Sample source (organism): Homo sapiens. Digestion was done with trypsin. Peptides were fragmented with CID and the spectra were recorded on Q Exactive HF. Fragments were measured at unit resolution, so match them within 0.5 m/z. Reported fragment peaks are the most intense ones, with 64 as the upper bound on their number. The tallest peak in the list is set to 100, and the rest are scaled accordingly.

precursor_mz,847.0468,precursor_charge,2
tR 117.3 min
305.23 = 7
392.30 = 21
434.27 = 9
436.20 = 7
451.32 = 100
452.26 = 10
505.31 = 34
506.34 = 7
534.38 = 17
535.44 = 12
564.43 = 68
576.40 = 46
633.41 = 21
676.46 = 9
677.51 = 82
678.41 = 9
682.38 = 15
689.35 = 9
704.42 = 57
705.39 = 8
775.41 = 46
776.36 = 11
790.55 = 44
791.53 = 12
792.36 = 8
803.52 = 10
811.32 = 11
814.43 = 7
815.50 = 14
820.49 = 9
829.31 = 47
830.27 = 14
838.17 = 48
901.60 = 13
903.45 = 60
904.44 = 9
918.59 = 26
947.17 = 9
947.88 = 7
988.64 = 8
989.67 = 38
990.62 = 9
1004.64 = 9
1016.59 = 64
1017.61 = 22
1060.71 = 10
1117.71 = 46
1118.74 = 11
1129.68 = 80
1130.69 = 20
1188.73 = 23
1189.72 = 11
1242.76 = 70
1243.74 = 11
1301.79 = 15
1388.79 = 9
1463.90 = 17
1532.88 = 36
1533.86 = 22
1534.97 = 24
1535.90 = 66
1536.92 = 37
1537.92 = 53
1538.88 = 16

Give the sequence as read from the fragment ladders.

With m/z 847.0468 and charge 2+, the precursor has a neutral mass of 1692.079 Da.

y ladder, starting at 19.018 for water plus a proton, read from the C-terminus:
y1 451.32: +432.30 = K(+304.21)
y2 564.43: +113.11 = L/I
y3 677.51: +113.08 = L/I
y4 790.55: +113.04 = L/I
y5 918.59: +128.04 = Q
y6 989.67: +71.08 = A
y7 1060.71: +71.04 = A
y8 1117.71: +57.00 = G
y9 1188.73: +71.02 = A
y10 1301.79: +113.06 = L/I
Last y ion to whole peptide (MH+): 391.30 = S with the terminal +304.21

b series | from N-terminus | start H+ (1.007):
b1 392.30: +391.29 = S with the terminal +304.21
b2 505.31: +113.01 = L/I
b3 576.40: +71.09 = A
b4 633.41: +57.01 = G
b5 704.42: +71.01 = A
b6 775.41: +70.99 = A
b7 903.45: +128.04 = Q
b8 1016.59: +113.14 = L/I
b9 1129.68: +113.09 = L/I
b10 1242.76: +113.08 = L/I
Going from the last b ion to the whole peptide (MH+ minus water): 432.32 = K(+304.21)

The matched peptide reads [+304.2071]-SLAGAAQILLK[+304.2071] and has a calculated mass of 1692.079 Da. The mass differences alone cannot distinguish L from I.

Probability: 99%
Identified fragments: y1 = 451.32; y2 = 564.43; y3 = 677.51; y4 = 790.55; y5 = 918.59; y6 = 989.67; y7 = 1060.71; y8 = 1117.71; y9 = 1188.73; y10 = 1301.79; b1 = 392.30; b2 = 505.31; b3 = 576.40; b4 = 633.41; b5 = 704.42; b6 = 775.41; b7 = 903.45; b8 = 1016.59; b9 = 1129.68; b10 = 1242.76; y1-NH3 = 434.27; y5-NH3 = 901.60; a5 = 676.46; a8 = 988.64; precursor-H2O++ = 838.17; y1 iso1 = 452.26; b2 iso1 = 506.34; y3 iso1 = 678.41; b5 iso1 = 705.39; b6 iso1 = 776.36; y4 iso1 = 791.53; b7 iso1 = 904.44; y6 iso1 = 990.62; b8 iso1 = 1017.61; y8 iso1 = 1118.74; b9 iso1 = 1130.69; y9 iso1 = 1189.72; b10 iso1 = 1243.74